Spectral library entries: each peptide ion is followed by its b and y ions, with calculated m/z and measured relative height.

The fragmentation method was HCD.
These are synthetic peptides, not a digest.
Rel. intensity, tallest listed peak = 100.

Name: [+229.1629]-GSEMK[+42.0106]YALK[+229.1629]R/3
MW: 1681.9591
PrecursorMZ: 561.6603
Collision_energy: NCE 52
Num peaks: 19
175.119 100 y1
266.692 2 y2^2
287.192 23 b1
323.234 2 y3^2
358.753 2 y4^2
374.224 33 b2
402.710 2 b5^2
440.284 1 y5^2
503.266 86 b3
525.337 1 y6^2
532.377 2 y2
634.307 27 b4
645.461 2 y3
716.498 4 y4
804.412 24 b5
879.561 4 y5
967.476 9 b6
1038.513 3 b7
1049.667 2 y6

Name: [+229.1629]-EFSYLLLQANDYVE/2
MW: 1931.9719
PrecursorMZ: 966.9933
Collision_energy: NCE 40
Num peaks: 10
148.060 4 y1
247.129 5 y2
359.213 16 b1
506.281 13 b2
593.313 32 b3
756.377 75 b4
869.461 100 b5
982.545 56 b6
1095.629 11 b7
1223.687 2 b8

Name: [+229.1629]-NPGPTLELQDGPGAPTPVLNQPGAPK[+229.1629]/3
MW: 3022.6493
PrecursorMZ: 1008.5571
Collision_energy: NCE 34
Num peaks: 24
237.168 2 y2^2
344.213 36 b1
349.724 4 y5^2
376.276 45 y1
473.328 83 y2
498.287 8 b3
544.366 9 y3
601.387 7 y4
625.377 3 y10^2
696.388 15 b5
698.440 100 y5
809.472 28 b6
826.498 7 y6
865.494 5 y16^2
938.514 38 b7
940.541 14 y7
1051.599 21 b8
1053.625 12 y8
1179.657 16 b9
1249.747 12 y10
1294.684 23 b10
1351.706 15 b11
1447.847 16 y12
1576.817 10 b14

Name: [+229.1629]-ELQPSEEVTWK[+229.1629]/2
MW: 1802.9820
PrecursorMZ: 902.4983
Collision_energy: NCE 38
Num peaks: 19
359.213 86 b1
376.276 59 y1
472.297 67 b2
562.355 42 y2
600.355 100 b3
663.403 40 y3
762.471 19 y4
784.440 5 b5
891.514 10 y5
913.483 11 b6
1020.556 5 y6
1042.525 20 b7
1107.588 6 y7
1141.594 10 b8
1204.641 48 y8
1242.641 8 b9
1332.700 2 y9
1428.721 3 b10
1445.784 4 y10

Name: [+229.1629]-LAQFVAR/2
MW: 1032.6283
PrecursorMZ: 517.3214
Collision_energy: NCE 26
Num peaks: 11
175.119 100 y1
246.156 15 y2
343.254 38 b1
414.291 20 b2
492.293 13 y4
542.350 38 b3
620.352 19 y5
689.418 69 b4
691.389 59 y6
788.487 75 b5
859.524 71 b6

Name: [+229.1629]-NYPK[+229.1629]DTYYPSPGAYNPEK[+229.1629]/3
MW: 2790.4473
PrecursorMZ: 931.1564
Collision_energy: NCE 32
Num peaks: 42
301.689 7 y3^2
344.213 17 b1
358.711 1 y4^2
376.276 30 y1
481.297 4 b4^2
505.318 6 y2
507.276 16 b2
538.811 64 b5^2
552.798 38 y8^2
589.335 19 b6^2
596.314 2 y9^2
602.371 100 y3
644.840 10 y10^2
670.866 56 b7^2
716.414 34 y4
726.372 6 y11^2
752.398 93 b8^2
800.924 11 b9^2
844.440 32 b10^2
879.477 24 y5
921.477 13 b12^2
950.514 6 y6
956.996 11 b13^2
961.587 1 b4
1007.536 11 y7
1038.528 7 b14^2
1076.614 12 b5
1094.570 1 y15^2
1095.549 10 b15^2
1104.589 48 y8
1143.096 7 y16^2
1144.075 7 b16^2
1177.662 6 b6
1191.621 13 y9
1224.628 2 y17^2
1288.673 48 y10
1340.725 12 b7
1451.737 6 y11
1503.788 18 b8
1614.800 2 y12
1687.873 5 b10
1715.848 2 y13

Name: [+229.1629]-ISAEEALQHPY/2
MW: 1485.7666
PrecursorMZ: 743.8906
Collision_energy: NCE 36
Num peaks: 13
182.081 2 y1
279.134 53 y2
343.254 13 b1
416.193 5 y3
430.286 9 b2
501.323 11 b3
604.827 3 b9^2
630.366 25 b4
759.409 63 b5
830.446 100 b6
943.530 59 b7
1071.588 45 b8
1208.647 2 b9